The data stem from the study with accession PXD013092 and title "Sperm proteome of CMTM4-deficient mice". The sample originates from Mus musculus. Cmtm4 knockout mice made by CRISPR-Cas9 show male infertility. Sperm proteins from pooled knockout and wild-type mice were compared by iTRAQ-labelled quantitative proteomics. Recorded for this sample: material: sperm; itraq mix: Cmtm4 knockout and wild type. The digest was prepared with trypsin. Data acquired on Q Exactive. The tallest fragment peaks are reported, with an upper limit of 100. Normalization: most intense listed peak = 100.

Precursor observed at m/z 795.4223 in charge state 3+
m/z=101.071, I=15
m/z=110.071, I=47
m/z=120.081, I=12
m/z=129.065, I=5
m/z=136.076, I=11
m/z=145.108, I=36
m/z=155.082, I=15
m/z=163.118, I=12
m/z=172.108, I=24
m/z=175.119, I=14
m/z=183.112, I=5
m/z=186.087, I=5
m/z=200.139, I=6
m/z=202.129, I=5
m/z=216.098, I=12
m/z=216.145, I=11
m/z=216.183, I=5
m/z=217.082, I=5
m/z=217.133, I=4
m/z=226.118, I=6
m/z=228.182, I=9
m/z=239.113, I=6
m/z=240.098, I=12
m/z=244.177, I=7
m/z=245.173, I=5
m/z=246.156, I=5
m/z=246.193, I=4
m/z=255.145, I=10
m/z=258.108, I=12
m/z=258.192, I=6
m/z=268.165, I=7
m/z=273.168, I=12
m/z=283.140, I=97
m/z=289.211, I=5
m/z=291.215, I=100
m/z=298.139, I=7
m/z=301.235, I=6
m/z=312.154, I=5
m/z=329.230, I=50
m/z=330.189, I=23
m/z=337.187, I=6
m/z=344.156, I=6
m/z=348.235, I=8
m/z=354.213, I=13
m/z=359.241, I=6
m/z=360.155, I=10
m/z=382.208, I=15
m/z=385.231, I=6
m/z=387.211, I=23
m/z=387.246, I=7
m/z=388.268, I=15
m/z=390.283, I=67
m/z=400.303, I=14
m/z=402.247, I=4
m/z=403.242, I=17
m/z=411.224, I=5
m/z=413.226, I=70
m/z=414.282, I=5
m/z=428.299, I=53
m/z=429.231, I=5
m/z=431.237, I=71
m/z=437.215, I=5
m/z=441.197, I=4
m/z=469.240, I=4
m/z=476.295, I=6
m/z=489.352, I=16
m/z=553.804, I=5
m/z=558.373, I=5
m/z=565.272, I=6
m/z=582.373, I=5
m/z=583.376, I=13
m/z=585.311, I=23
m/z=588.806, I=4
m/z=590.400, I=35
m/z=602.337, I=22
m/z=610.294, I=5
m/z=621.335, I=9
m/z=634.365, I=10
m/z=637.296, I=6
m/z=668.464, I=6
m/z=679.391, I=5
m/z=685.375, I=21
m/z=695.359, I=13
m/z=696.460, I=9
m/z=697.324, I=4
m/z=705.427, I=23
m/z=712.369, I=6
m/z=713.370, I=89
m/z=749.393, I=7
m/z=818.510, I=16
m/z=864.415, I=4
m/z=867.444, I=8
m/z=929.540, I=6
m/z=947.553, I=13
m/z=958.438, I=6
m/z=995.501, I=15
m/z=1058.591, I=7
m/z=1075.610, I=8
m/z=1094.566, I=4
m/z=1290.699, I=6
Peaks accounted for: 291.215 y1 +K(+144.10), 390.283 y2 +V, 489.352 y3 +V, 590.400 y4 +T, 705.427 y5 +D, 818.510 y6 +L, 947.553 y7 +E, 1075.610 y8 +Q, 602.337 y9++ +Q, 1290.699 y10 +S, 202.129 b1 +(+144.10)-G, 273.168 b2 +A, 330.189 b3 +G, 431.237 b4 +T, 585.311 b6 +PG, 713.370 b7 +Q, 867.444 b9 +PG, 995.501 b10 +Q, 1094.566 b11 +V, 929.540 y7-H2O, 1058.591 y8-NH3, 413.226 b4-H2O, 695.359 b7-H2O, 245.173 a2, 403.242 a4, 685.375 a7, 129.065 internal AG, 155.082 internal PG, 186.087 internal GQ, 216.098 internal SQ, 217.082 internal DT, 226.118 internal QP, 240.098 internal QE-H2O, 258.108 internal QE, 283.140 internal PGQ, 344.156 internal SQQ, 382.208 internal PGQV, 429.231 internal LDTV, 437.215 internal PGQPG, 469.240 internal PGQVS, 565.272 internal PGQPGQ, 101.071 imm(Q), 145.108 intact tag
Candidate sequences:
#1 (+144.10)-GAGTPGQPGQVSQQELDTVVK(+144.10): confident
Modifications: an iTRAQ 4-plex tag on the N-terminus and an iTRAQ 4-plex tag on K21 | Molecular formula: C96[13C]6H170N28[15N]2O35 | Intensity explained: 63% | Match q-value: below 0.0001 | Protein: Protein ERGIC-53 (Lman1, Q9D0F3) | Protein positions: 382-402 | Taxon: Mus musculus | Precursor neutral mass: 2383.245 Da